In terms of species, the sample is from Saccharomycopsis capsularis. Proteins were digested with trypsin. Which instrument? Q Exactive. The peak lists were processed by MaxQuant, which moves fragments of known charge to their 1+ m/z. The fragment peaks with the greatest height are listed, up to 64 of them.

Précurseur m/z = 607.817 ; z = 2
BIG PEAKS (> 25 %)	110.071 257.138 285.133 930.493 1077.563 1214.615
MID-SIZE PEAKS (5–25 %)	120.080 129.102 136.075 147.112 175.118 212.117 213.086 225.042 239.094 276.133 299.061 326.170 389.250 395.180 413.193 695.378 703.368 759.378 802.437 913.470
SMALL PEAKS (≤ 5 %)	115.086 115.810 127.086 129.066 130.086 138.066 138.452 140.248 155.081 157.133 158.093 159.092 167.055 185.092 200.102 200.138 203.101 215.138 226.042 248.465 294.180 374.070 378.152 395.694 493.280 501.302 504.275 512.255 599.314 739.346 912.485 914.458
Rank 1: HFQVAQDTLR (prob. 99%)
Mods: none | Chemical formula: C53H83N17O16 | Matched intensity: 72% | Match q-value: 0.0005 | From protein: Structural maintenance of chromosomes protein (DASC09_062350, A0AAV5QWK0) | Position in protein: 794-803 | Neutral mass: 1213.619 Da | Residues whose order the peaks leave open: A5-Q6, T8-L9
Annotated peaks: 110.07 is Imm-H | 285.13 is b2 | 257.14 is a2 | 930.49 is y8 | 1077.56 is y9 | 1214.62 is parent | 395.18 is b3-H2O | 703.37 is y6 | 175.12 is y1 | 802.44 is y7 | 389.25 is y3 | 120.08 is Imm-F | 913.47 is y8-NH3 | 276.13 is internal FQ | 413.19 is b3 | 504.28 is y4 | 912.49 is y8-H2O | 200.10 is internal AQ | 215.14 is internal TL | 158.09 is y1-NH3 | 512.26 is b4